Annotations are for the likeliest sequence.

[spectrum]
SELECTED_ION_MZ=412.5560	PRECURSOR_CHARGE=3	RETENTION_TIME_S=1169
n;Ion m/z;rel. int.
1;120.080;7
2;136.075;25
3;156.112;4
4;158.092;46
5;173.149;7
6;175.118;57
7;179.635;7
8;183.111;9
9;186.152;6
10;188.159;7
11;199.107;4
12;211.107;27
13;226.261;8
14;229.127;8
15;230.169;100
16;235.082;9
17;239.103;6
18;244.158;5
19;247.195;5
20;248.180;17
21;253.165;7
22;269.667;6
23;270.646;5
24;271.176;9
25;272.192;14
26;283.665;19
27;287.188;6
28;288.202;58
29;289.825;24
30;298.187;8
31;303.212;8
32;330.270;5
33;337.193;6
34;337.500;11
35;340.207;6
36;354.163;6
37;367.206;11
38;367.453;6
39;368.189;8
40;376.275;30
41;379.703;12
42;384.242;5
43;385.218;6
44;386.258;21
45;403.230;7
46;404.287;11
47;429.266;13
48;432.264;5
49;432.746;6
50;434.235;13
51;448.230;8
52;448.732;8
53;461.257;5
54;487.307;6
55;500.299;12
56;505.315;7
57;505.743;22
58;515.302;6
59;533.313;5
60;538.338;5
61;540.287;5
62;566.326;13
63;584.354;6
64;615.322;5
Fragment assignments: 175.118 y1 +R, 288.202 y2 +L, 403.230 y3 +D, 540.287 y4 +H, 270.646 y4++, 432.264 b2 +[TMT6plex]-TT, 533.313 b3 +T, 158.092 y1-NH3, 271.176 y2-NH3, 385.218 y3-H2O, 515.302 b3-H2O, 505.315 a3, 136.075 Y immonium, 230.169 intact tag
Top candidate: [TMT6plex]-TTTYHDLR (0.99)
Mods: a TMT 6/10/11-plex tag on the N-terminus; Calculated monoisotopic mass: 1234.6509 Da; Precursor error: -3.8 ppm; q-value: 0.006; Precursor neutral mass: 1234.646 Da

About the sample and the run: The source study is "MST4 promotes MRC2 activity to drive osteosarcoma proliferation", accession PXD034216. Derived from Homo sapiens. Conditions of this sample: strain: SaOS-2; material: osteosarcoma cells; tmt mix: MST4 overexpression and empty vector control, three replicates each. The sample was digested using trypsin. Acquisition: HCD on Orbitrap Fusion.